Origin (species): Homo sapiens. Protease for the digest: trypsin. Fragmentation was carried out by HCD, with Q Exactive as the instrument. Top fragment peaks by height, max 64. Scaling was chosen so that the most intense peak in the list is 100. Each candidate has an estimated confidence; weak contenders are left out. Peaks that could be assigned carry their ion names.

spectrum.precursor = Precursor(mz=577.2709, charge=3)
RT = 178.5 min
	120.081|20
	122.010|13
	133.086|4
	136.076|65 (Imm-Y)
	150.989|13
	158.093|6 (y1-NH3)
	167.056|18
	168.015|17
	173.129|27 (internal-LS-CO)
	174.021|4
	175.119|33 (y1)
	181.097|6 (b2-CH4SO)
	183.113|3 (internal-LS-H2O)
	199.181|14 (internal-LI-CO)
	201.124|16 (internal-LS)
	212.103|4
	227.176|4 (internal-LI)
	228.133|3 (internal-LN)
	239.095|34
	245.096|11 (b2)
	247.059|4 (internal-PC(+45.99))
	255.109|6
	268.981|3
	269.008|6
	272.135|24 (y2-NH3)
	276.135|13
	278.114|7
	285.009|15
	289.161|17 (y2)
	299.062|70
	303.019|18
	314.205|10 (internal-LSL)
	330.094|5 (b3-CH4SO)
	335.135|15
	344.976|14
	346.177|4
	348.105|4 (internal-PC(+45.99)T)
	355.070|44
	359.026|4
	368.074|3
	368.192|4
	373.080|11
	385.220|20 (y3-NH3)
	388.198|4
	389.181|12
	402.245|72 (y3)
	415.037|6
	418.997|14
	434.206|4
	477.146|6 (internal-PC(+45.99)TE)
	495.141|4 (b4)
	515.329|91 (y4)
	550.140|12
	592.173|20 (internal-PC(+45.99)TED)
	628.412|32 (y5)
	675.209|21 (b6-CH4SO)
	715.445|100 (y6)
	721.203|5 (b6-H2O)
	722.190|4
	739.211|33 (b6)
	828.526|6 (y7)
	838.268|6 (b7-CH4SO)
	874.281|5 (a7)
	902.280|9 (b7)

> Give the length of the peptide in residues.
14 amino acid residues.

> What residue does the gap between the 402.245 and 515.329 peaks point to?
Here the gap is 113.084, a match for leucine or isoleucine (L/I) with its residue mass of 113.084.

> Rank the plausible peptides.
M(+15.99)PC(+45.99)TEDYLSLILNR [almost certain]

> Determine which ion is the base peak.
It is y6 at m/z 715.445: the last 6 residues (SLILNR), charge 1+.

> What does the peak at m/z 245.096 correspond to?
m/z 245.096 is assigned as b2, that is, the first 2 residues (MP), charge 1+.

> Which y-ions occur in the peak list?
y1, y2, y3, y4, y5, y6 and y7.

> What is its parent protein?
Albumin (ALB, P02769, Bos taurus), residues 469 to 482.